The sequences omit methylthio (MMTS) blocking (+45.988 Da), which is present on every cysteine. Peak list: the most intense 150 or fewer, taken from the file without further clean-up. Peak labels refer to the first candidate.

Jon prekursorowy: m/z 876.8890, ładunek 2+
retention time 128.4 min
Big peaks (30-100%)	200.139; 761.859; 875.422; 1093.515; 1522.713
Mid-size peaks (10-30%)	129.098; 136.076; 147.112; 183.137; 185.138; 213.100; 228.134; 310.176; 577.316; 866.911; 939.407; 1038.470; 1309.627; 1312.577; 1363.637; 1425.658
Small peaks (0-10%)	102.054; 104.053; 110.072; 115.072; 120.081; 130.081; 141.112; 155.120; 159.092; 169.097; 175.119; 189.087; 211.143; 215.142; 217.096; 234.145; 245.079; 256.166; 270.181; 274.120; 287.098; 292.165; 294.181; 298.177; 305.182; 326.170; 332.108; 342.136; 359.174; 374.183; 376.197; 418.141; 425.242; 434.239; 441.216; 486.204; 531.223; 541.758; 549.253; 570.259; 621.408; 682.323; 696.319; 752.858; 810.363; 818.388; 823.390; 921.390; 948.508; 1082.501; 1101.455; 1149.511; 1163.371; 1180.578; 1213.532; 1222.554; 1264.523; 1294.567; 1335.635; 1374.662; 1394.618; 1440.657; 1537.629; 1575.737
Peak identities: 147.11: y1 +K | 294.18: y2 +F | 577.32: y4 +PW | 1093.52: y9 | 1222.55: y10 +E | 1335.64: y11 +L | 287.10: b3 +GDN | 418.14: b4 +M | 531.22: b5 +L | 102.05: imm(E) | 104.05: imm(M) | 120.08: imm(F) | 159.09: imm(W)
Match: GDNMLEPSSNMPWFK (near certain)
PTMs: none
Mass error: -0.7 ppm
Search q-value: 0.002
Peptide ends: one end was not made by the enzyme
Order not fixed by the main ion series: G1-N3, P7-M11, P12-W13

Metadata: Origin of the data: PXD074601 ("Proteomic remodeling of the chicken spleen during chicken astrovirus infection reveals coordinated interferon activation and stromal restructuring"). Species of origin: Gallus gallus. The proteins had been digested by trypsin. For these measurements the instrument was Q Exactive.